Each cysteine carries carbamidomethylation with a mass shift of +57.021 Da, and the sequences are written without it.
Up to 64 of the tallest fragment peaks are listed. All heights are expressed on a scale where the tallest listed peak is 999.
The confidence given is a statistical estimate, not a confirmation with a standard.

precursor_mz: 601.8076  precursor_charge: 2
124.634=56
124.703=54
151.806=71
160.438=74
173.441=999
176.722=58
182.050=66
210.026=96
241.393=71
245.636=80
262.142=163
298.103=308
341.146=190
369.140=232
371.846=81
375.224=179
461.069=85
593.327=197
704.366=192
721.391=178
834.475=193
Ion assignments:
m/z 262.14: y2 +DK
m/z 375.22: y3 +L
m/z 593.33: y5 +AF
m/z 721.39: y6 +Q
m/z 834.48: y7 +I
m/z 298.10: b3 +[Gln->pyro-Glu]-QDA
m/z 369.14: b4 +A
m/z 704.37: y6-NH3
m/z 341.15: a4
Best hit: [Gln->pyro-Glu]-QDAAIQAFLDK
Match probability: 99%
Formula: C54H83N13O18 | Calculated mass: 1201.5979 Da | Precursor error: +2.3 ppm | Cleavages seen: 6 of 10 | Source protein: IQ motif and ubiquitin-like domain-containing protein (Iqub, Q8CDK3) | Organism: Mus musculus | Order not shown by the fragments: Q1-A3, A7-F8, D10-K11

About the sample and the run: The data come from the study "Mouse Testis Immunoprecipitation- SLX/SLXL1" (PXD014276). Organism(s): Mus musculus. Sample details: material: testis lysate; treatment: SLX/SLXL1 antibody immunoprecipitation. The protease used was trypsin. Peptides were fragmented with HCD.